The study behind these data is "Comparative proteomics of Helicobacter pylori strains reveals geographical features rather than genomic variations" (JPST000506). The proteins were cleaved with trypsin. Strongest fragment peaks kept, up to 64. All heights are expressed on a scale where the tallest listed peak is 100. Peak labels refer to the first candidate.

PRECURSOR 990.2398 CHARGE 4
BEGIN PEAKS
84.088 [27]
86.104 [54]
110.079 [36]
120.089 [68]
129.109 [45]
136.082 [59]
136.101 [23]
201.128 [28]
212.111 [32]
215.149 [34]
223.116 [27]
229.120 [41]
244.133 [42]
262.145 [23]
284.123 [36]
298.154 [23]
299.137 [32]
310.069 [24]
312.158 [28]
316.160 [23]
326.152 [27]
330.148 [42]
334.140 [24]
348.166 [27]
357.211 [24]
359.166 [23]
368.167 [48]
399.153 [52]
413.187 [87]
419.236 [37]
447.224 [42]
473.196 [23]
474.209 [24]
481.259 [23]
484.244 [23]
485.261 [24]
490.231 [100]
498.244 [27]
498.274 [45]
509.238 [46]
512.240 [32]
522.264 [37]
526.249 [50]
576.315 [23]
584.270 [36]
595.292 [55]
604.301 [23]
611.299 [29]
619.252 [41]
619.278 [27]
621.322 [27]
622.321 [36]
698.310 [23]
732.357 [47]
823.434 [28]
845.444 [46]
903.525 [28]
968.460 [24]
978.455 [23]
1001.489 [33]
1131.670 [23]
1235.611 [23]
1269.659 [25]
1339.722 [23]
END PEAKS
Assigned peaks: 244.133 y2-H2O, 262.145 y2, 299.137 b3, 359.166 y3-NH3, 413.187 b4, 447.224 internal PSYV, 473.196 y4-NH3, 490.231 y4, 509.238 b5-NH3, 619.278 y5, 622.321 b6-NH3, 732.357 y6, 823.434 b8, 845.444 y7, 1235.611 y11
First choice: SPNNIIPSYVITNGYKPVADLDSYTFSGVLLENNDK - low, 60%; or another sequence or form - low, 40%
Precursor neutral mass: 3956.930 Da